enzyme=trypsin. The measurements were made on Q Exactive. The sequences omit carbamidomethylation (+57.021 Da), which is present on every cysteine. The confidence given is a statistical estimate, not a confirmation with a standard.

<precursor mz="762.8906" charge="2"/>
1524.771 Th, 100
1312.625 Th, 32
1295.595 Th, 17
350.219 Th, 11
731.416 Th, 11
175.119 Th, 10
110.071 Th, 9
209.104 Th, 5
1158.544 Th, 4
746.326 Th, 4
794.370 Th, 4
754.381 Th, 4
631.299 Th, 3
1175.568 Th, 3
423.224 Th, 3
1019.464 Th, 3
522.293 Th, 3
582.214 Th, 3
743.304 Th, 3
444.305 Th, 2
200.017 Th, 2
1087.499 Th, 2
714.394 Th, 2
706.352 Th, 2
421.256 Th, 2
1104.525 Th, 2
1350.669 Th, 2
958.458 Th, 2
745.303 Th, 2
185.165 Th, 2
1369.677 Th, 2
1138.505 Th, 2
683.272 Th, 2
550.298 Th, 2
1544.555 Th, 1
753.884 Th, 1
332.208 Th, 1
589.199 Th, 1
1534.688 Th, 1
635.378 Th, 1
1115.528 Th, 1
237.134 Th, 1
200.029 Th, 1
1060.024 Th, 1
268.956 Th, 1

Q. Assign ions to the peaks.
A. 1524.771 (parent), 1312.625 (y11), 1295.595 (y11-NH3), 350.219 (b3), 731.416 (y6), 175.119 (y1), 110.071 (imm(H)), 209.104 (int(HA)), 1158.544 (y10-NH3), 794.370 (b7), 754.381 (parent-NH3^2), 1175.568 (y10), 444.305 (y3), 1087.499 (y9-NH3), 714.394 (y6-NH3), 706.352 (y12^2), 421.256 (b4), 1104.525 (y9), 1350.669 (b12), 958.458 (y8-NH3), 185.165 (a2), 550.298 (b5), 753.884 (parent-H2O^2), 332.208 (b3-H2O), 237.134 (int(VH))

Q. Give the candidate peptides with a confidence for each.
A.
1) IVHAEEDASEIRR [very high, 99%]

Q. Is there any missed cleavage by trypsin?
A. 1, after R12.

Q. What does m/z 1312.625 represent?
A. The peak at m/z 1312.625 is y11: the last 11 residues (HAEEDASEIRR), charge 1+.

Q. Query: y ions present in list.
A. y1, y3, y6, y9, y10, y11 and y12.